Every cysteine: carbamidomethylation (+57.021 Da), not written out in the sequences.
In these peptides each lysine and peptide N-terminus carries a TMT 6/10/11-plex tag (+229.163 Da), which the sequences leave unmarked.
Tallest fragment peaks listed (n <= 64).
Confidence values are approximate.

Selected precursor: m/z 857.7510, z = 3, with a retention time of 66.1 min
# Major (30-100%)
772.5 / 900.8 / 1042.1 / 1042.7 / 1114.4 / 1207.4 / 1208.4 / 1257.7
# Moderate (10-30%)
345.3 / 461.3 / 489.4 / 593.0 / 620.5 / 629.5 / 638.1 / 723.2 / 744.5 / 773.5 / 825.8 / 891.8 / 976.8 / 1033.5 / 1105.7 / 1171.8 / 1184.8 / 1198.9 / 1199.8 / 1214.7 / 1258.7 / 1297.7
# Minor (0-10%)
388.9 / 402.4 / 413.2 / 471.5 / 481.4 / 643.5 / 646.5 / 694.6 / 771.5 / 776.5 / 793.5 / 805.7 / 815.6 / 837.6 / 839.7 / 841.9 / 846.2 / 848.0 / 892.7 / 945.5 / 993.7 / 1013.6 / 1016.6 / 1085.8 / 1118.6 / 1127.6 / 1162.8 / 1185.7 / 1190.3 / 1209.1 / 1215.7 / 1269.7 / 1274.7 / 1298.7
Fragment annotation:
m/z 620.5: y6+
m/z 776.5: y7+
m/z 388.9: y7++
m/z 1274.7: y13+
m/z 638.1: y13++
m/z 694.6: y14++
m/z 723.2: y15++
m/z 815.6: y17++
m/z 900.8: y19++
m/z 993.7: y21++
m/z 1042.1: y22++
m/z 1085.8: y23++
m/z 1114.4: y24++
m/z 345.3: b1+
m/z 402.4: b2+
m/z 489.4: b3+
m/z 643.5: b5+
m/z 772.5: b6+
m/z 1013.6: b9+
m/z 1127.6: b10+
m/z 1184.8: b11+
m/z 593.0: b11++
m/z 1297.7: b12+
m/z 805.7: b16++
m/z 976.8: b19++
m/z 945.5: y9-NH3+
m/z 1016.6: y10-NH3+
m/z 471.5: b3-H2O+
m/z 1190.3: b24-H2O++
m/z 461.3: a3+
m/z 744.5: a6+
m/z 1033.5: y10+ or y22-H2O++
m/z 773.5: b6+ isotope
m/z 1185.7: b11+ isotope
m/z 1298.7: b12+ isotope
Best match: DGSPGEP[Oxidation]GANGLP[Oxidation]GAAGERGPSGFR
Confidence: 0.70
Other possibilities: none
Neutral mass: 2570.231 Da

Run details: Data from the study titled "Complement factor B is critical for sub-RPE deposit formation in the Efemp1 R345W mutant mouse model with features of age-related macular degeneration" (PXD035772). Material from Mus musculus was analysed. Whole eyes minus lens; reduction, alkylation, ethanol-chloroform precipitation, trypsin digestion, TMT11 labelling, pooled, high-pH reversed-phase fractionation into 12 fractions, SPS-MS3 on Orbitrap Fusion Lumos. Proteolysis was carried out with trypsin. Mass spectrometer: Orbitrap Fusion Lumos. Fragmentation method: CID. Fragment tolerance: 0.5 m/z.